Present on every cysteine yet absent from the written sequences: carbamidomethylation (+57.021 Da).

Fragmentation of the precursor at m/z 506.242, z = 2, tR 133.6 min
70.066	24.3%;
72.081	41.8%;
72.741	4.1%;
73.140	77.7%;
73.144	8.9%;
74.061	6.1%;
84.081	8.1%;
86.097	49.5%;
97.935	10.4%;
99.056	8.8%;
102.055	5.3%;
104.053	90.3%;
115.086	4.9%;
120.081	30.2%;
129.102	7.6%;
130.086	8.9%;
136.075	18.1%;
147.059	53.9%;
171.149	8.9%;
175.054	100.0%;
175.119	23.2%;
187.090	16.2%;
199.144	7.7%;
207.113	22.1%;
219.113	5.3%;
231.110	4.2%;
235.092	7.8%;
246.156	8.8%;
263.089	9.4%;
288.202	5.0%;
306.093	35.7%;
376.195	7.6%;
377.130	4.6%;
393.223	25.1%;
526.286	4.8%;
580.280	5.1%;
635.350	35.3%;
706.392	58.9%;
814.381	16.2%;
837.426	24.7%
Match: (+43.01)-MMAEIFAR
Estimated probability: 90%
Modifications: carbamylation on the N-terminus; Molecular formula: C43H70N12O12S2; Cleavages seen: 6 of 7; Observed mass: 1010.469 Da; Order not fixed by the main ion series: E4-I5
Assigned peaks: 175.054 -> b1; 104.053 -> M immonium; 706.392 -> y6; 147.059 -> a1; 86.097 -> L/I immonium; 306.093 -> b2; 635.350 -> y5; 120.081 -> F immonium; 393.223 -> y3; 837.426 -> y7; 175.119 -> y1; 246.156 -> y2; 376.195 -> y3-NH3; 219.113 -> int FA; 102.055 -> E immonium; 377.130 -> b3

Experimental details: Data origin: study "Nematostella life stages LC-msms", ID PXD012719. Sample origin: Nematostella vectensis. Peptides were produced with trypsin as the protease. Acquisition details: instrument Q Exactive, fragmentation HCD.